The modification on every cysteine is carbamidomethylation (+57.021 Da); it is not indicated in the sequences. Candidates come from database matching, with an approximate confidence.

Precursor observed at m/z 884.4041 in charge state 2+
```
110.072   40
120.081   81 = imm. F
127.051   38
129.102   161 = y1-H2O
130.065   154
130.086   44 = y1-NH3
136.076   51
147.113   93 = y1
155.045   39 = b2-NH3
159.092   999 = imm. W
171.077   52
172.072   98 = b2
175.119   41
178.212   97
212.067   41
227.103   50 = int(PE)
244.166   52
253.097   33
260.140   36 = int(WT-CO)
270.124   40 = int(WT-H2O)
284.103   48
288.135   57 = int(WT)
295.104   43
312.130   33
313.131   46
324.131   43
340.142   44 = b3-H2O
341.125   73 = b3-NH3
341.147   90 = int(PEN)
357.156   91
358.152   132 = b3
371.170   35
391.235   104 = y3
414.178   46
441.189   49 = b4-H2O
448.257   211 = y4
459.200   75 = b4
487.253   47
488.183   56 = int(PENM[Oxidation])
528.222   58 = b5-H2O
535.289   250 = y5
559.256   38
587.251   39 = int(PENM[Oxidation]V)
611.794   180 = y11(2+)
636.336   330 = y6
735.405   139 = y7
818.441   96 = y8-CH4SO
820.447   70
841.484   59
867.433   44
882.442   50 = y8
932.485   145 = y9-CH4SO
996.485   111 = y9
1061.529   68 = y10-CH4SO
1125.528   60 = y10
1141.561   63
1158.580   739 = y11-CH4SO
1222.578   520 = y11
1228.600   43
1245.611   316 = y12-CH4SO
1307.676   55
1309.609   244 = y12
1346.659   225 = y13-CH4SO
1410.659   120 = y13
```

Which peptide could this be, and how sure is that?
GNWTSPENM[Oxidation]VTSGPFK [99%]